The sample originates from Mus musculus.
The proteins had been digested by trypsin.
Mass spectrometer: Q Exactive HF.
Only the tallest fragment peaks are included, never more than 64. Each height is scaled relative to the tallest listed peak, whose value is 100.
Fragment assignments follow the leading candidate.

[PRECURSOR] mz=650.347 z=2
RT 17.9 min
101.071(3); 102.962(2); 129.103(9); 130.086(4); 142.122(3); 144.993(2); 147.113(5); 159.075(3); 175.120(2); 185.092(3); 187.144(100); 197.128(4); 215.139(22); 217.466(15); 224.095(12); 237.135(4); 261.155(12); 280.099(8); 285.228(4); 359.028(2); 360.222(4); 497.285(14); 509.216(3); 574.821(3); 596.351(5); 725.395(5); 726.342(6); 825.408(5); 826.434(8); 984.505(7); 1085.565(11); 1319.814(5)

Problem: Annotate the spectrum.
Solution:
* 147.113 = y1 +K
* 261.155 = y2 +N
* 360.222 = y3 +V
* 497.285 = y4 +H
* 596.351 = y5 +V
* 725.395 = y6 +E
* 826.434 = y7 +T
* 984.505 = y9 +GT
* 1085.565 = y10 +T
* 215.139 = b2 +TL
* 129.103 = y1-18
* 130.086 = y1-17
* 197.128 = b2-18
* 187.144 = a2
* 159.075 = internal TG
* 237.135 = internal VH

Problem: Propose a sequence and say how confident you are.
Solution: TLTGTTEVHVNK
ID confidence: very high